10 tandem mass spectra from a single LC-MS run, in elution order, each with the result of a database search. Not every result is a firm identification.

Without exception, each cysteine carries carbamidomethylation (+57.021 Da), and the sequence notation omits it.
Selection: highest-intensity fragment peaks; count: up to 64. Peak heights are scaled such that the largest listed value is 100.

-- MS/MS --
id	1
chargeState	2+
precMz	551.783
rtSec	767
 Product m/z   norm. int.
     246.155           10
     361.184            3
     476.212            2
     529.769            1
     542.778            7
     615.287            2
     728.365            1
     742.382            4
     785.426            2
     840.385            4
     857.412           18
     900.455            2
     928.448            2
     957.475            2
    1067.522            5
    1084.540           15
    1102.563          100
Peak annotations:
y2 246.16
y3 361.18
y4 476.21
b7 742.38
b8 857.41
b9 928.45
y5-NH3 615.29
y6-NH3 728.37
y8-NH3 900.46
y9-NH3 957.48
b8-NH3 840.39
precursor-H2O²⁺ 542.78
precursor 1102.56
Candidate sequences:
1. QGATIRDDAR 90%
Intensity explained: 87% | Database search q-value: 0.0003

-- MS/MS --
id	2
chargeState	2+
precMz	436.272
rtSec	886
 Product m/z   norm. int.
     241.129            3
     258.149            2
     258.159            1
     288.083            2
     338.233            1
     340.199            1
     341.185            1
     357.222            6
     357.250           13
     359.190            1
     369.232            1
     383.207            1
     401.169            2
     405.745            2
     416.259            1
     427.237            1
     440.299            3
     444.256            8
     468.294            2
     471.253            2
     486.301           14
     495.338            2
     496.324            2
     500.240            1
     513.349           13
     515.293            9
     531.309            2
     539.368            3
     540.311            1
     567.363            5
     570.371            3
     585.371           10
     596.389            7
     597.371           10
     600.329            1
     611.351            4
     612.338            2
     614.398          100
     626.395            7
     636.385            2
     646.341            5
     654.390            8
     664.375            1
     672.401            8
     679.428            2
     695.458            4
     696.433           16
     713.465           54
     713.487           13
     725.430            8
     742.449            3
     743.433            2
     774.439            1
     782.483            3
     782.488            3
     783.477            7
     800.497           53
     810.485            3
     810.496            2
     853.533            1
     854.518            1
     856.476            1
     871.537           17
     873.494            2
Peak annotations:
y3 357.25
y4 513.35
y5 614.40
y6 713.47
y7 800.50
b4 359.19
b5 515.29
b7 725.43
y4-H2O 495.34
y4-NH3 496.32
y5-H2O 596.39
y5-NH3 597.37
y6-H2O 695.46
y6-NH3 696.43
y7-H2O 782.49
y7-NH3 783.48
b4-H2O 341.19
precursor 871.54
internal VTR 357.22
internal SVTR 444.26
internal TRPL 468.29
Candidate sequences:
1. ASVTRPLK 99%
Intensity explained: 72% | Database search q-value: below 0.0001

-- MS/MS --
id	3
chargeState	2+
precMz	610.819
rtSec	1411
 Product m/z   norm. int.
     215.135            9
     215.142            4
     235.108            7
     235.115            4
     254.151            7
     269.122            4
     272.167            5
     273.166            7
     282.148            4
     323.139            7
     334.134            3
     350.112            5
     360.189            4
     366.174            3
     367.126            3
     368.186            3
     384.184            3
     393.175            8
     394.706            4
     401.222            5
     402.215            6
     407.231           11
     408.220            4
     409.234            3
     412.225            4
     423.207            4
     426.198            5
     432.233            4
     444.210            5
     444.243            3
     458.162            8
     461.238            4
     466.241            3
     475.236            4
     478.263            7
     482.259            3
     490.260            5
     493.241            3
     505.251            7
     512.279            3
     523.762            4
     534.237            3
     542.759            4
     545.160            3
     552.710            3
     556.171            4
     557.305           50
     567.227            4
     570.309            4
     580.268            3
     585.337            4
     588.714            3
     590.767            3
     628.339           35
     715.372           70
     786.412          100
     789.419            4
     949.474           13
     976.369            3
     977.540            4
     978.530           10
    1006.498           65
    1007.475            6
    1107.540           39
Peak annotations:
y2 272.17
y3 401.22
y5 557.31
y6 628.34
y7 715.37
y8 786.41
y9²⁺ 475.24
y10 1006.50
y11 1107.54
b2 215.14
b10 949.47
y3-NH3 384.18
y9-H2O²⁺ 466.24
b3-H2O 254.15
internal YA 235.11
internal TGYA 393.18
Candidate sequences:
1. ITGYASAGVEPR 99%
Intensity explained: 65% | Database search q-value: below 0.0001

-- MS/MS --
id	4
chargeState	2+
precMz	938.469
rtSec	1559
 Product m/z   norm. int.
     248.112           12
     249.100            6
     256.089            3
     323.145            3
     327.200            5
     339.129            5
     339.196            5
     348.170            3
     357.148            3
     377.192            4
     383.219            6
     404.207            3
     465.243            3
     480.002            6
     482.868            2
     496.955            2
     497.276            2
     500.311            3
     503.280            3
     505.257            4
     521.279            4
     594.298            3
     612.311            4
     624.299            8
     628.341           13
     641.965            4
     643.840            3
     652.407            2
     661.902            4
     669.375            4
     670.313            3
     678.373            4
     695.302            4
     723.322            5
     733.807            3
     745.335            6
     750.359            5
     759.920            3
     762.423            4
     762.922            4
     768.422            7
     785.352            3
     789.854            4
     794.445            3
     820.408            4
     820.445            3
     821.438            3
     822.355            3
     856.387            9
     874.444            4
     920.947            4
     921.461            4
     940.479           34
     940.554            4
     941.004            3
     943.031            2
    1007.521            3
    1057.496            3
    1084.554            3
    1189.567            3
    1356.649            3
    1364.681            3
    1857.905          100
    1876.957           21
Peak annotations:
y3 383.22
y7 785.35
y8 856.39
y17²⁺ 874.44
b3 323.15
b5 521.28
b8 820.45
b9 921.46
b14 1364.68
b2-H2O 248.11
b2-NH3 249.10
b4-H2O 404.21
b5-H2O 503.28
b12-NH3 1189.57
Candidate sequences:
1. QHGVVGEITVADASEAHR 99%
Intensity explained: 17% | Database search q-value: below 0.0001

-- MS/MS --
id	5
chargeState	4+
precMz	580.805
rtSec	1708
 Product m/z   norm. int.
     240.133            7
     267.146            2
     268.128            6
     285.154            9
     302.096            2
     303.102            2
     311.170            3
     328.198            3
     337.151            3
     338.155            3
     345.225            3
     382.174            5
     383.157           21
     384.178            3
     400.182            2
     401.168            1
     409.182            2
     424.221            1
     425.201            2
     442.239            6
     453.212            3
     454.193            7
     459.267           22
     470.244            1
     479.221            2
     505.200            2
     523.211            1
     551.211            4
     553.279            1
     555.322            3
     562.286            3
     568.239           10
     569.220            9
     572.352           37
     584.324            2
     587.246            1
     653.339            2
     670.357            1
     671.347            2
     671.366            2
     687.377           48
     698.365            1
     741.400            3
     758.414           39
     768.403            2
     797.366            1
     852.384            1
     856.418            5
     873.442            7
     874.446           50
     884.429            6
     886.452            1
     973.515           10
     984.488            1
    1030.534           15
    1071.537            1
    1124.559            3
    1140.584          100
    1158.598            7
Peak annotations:
y3 345.23
y15²⁺ 874.45
y17²⁺ 973.52
y18²⁺ 1030.53
y18³⁺ 687.38
b8 873.44
b11 1158.60
y3-NH3 328.20
y5-H2O 584.32
b7-H2O 768.40
b8-NH3 856.42
b11-H2O 1140.58
internal PNV 311.17
Candidate sequences:
1. YPNVVGRSVADARWFQEGLR 90%
Intensity explained: 51% | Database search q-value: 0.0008
Likely co-fragmented peptide: QGVDADINGLR (2+, m/z 579.30): b3 285.15, b4 400.18, y4 459.27, y5 572.35, y7 758.41

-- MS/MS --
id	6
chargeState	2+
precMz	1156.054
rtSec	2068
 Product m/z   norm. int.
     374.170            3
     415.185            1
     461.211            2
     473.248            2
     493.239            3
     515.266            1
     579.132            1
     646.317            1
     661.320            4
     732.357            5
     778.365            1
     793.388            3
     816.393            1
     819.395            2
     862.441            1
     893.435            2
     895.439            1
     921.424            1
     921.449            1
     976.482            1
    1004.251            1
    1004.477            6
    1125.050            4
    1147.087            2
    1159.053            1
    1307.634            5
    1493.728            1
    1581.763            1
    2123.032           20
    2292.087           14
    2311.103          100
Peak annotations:
y4 493.24
y8 793.39
y9 921.45
y13 1307.63
y21 2123.03
b4 415.19
b6 661.32
b7 732.36
b8 819.40
b10 1004.48
a10 976.48
precursor 2311.10
internal PEF 374.17
internal PFAAQ 515.27
Candidate sequences:
1. TSPEFVASGQPFAAQGSGVAM[+15.9949]QK 90%
Intensity explained: 80% | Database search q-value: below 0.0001

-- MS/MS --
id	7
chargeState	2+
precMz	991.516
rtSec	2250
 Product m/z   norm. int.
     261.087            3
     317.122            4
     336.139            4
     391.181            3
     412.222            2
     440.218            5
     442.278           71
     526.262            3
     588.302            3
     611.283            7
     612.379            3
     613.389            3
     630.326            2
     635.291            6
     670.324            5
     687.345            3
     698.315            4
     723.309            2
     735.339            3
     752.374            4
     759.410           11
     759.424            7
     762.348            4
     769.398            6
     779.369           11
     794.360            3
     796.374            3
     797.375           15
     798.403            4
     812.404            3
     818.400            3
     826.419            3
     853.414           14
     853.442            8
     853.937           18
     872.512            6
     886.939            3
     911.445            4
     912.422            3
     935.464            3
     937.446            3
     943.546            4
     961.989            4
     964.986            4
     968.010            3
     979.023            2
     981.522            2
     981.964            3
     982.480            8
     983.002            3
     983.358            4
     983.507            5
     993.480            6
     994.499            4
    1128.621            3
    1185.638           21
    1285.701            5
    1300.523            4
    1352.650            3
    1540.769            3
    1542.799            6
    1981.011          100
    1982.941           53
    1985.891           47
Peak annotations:
y4 442.28
y6 612.38
y7 759.42
y8 872.51
y9 943.55
y11 1128.62
y12 1185.64
y16 1542.80
y17²⁺ 853.44
b3 440.22
b5 611.28
b6 698.32
b7 797.38
b15 1540.77
b7-H2O 779.37
b13-H2O 1352.65
a3 412.22
a6 670.32
precursor-NH3²⁺ 983.00
precursor-NH3²⁺ isotope 983.51
Candidate sequences:
1. LYYNGSVGGQAIM[+15.9949]GIPAVR 99%
Intensity explained: 34% | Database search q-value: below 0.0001

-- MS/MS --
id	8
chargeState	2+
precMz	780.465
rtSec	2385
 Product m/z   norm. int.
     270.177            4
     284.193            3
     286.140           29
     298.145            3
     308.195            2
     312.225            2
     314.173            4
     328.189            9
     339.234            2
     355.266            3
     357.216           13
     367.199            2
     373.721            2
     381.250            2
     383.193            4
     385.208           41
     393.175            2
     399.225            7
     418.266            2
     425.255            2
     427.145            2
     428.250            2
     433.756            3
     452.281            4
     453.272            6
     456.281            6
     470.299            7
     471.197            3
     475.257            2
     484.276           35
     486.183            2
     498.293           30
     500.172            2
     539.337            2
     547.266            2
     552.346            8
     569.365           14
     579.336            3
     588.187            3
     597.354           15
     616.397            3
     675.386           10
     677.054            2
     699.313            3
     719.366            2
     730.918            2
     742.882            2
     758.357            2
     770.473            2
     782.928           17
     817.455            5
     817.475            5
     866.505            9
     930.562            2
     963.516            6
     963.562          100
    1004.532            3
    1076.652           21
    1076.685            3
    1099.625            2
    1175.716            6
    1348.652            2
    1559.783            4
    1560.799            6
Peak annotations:
y9 866.51
y9²⁺ 433.76
y10 963.56
y11 1076.65
y12 1175.72
y15²⁺ 730.92
b3 286.14
b4 385.21
b5 484.28
b6 597.35
y5-NH3 456.28
b4-H2O 367.20
a4 357.22
a6 569.37
internal LPP 308.20
internal VVL 312.23
Candidate sequences:
1. VDAVVLPPPAQALAAK 90%
Intensity explained: 59% | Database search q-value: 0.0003

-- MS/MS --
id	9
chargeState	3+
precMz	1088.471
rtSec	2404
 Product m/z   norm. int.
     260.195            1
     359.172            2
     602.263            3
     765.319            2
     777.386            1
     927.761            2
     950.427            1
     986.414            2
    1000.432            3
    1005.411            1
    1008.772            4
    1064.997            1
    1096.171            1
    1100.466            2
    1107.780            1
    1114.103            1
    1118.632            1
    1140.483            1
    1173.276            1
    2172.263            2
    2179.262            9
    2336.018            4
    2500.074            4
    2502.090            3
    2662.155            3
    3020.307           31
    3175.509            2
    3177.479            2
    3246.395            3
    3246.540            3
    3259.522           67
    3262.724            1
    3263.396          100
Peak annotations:
y7 777.39
y23 2336.02
y25 2662.16
y28 3020.31
b5 602.26
b6 765.32
precursor 3263.40
Candidate sequences:
1. NEPNFYYGPTAEAFGHSGWGGSCAFADPTR 60%

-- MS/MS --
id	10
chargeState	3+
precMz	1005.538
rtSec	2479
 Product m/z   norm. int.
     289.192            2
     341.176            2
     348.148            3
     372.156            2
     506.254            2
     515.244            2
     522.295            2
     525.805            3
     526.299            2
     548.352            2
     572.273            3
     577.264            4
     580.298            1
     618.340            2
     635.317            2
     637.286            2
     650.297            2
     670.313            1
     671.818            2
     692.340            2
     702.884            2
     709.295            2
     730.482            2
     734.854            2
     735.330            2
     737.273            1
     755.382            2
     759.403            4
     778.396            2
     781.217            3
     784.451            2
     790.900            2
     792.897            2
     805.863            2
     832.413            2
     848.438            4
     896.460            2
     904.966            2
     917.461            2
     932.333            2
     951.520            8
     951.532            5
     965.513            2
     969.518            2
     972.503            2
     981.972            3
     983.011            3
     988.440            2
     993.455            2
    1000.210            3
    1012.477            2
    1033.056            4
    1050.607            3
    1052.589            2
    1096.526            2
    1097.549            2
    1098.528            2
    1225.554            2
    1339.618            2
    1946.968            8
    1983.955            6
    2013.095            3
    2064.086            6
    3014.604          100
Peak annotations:
y3 289.19
y6 618.34
y9 951.52
y10 1050.61
y10²⁺ 525.81
b7 759.40
b8 896.46
b10 1096.53
b13 1339.62
b13²⁺ 670.31
b15²⁺ 790.90
b19²⁺ 983.01
b20 2064.09
b5-NH3 572.27
b18-H2O²⁺ 917.46
b19-H2O 1946.97
precursor 3014.60
Candidate sequences:
1. SPYLQAVHAEGGEQLIGTIVPVHIESAAK 90%
Intensity explained: 59% | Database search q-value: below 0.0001

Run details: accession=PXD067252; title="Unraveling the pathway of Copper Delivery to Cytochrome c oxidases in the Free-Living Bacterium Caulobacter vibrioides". Organism: Caulobacter vibrioides NA1000. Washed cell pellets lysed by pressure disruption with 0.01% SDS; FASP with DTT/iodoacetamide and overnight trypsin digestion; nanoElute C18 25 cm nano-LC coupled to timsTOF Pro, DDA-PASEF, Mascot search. The sample: strain: NA1000; material: whole cells. Peptides were produced with trypsin as the protease. Instrument of acquisition: timsTOF Pro.